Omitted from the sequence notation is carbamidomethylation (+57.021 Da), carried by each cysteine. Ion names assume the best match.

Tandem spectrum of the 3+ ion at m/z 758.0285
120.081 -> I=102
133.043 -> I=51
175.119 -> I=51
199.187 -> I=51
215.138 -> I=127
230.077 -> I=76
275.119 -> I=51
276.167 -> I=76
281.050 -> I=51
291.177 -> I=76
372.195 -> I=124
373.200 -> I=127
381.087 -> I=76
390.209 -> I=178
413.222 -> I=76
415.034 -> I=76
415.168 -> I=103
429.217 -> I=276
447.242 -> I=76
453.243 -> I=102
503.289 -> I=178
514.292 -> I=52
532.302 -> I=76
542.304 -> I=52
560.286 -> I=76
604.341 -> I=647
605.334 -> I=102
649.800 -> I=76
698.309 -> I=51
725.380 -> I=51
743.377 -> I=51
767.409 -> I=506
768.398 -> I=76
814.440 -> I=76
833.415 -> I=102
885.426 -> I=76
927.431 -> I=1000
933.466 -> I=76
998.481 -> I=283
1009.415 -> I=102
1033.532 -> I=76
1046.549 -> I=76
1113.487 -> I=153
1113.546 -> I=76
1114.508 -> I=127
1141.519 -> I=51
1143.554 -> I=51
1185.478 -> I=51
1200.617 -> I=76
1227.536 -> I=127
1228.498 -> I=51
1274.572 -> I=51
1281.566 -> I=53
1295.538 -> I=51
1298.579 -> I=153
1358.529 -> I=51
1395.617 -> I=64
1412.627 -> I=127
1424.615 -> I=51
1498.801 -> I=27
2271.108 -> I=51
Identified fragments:
175.119  y1 +R
276.167  y2 +T
503.289  y4 +IN
604.341  y5 +T
767.409  y6 +Y
927.431  y7 +C
998.481  y8 +A
1113.487  y9 +D
1227.536  y10 +N
1298.579  y11 +A
649.800  y11++
1412.627  y12 +N
390.209  b3 +EIF
1281.566  y11-NH3
1395.617  y12-NH3
698.309  y12-NH3++
372.195  b3-H2O
429.217  b4-H2O
542.304  b5-H2O
743.377  b7-H2O
215.138  a2
230.077  int. ND
120.081  Imm-F
133.043  Imm-C(cam)
Shortlist:
  EIFGINSVNANDACYTINTR (99%)
Formula: C96H150N28O34S
Share of listed intensity explained: 63%
Backbone bonds with an ion: 12 of 19
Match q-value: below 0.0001
From protein: Uncharacterized protein (A0A8D0I983)
Protein positions: 520-539
Observed mass: 2271.064 Da

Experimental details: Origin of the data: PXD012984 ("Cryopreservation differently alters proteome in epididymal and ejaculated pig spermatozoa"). The sample was sourced from Sus scrofa domesticus. Experimental condition: material: spermatozoa. The digest was prepared with trypsin. Mass spectrometer: TripleTOF 5600.